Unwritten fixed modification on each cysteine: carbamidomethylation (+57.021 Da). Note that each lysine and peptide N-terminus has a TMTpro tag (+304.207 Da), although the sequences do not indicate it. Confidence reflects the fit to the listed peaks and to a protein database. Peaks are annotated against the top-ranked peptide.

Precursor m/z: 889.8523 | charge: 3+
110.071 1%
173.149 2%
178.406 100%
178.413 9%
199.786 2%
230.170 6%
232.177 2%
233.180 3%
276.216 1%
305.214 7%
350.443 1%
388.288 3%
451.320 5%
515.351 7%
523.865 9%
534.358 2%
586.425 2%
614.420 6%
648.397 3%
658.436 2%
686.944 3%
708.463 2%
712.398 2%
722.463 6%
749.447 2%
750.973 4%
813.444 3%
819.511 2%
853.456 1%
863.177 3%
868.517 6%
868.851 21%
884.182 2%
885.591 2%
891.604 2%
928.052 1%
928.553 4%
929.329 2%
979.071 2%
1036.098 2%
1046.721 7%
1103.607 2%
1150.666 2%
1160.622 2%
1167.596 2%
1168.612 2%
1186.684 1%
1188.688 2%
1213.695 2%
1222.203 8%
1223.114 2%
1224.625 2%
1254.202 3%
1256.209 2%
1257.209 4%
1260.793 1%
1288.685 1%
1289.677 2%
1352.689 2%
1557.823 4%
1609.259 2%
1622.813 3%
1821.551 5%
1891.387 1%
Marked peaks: 305.214: cleaved tag, 451.320: y1+, 515.351: b2+, 523.865: b4++, 534.358: y2-CH4SO+, 586.425: a3+, 614.420: b3+, 648.397: y3-CH4SO+, 658.436: b7++, 686.944: b8++, 712.398: y3+, 722.463: b9++, 749.447: y4-CH4SO+, 750.973: b10++, 813.444: y4+, 868.517: prec-CH4SO+++, 884.182: prec-NH3+++, 928.052: b13++, 1046.721: b4+, 1103.607: y7-CH4SO+, 1160.622: y8-CH4SO+, 1167.596: y7+, 1224.625: y8+, 1288.685: y10-CH4SO+, 1289.677: y10-CH4SO+ isotope, 1352.689: y10+, 1557.823: y13-CH4SO+
First choice: PIVKPTAGAGPQETNM[Oxidation]K (prob. 99%)
Chemical formula: C99[13C]21H202N24[15N]6O34S | Calculated monoisotopic mass: 2666.5247 Da | Precursor mass error: +3.9 ppm | Intensity explained: 31% | Bonds covered: 10 of 16 | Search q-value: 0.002 | Organism: Homo sapiens | Stretches of unproven order: P1-I2, P5-A7, P11-E13, N15-M16

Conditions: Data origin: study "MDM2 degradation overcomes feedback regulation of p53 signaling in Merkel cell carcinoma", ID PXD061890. Sampled organism(s): Homo sapiens. Digestion was done with trypsin. Acquisition: HCD on Orbitrap Fusion Lumos.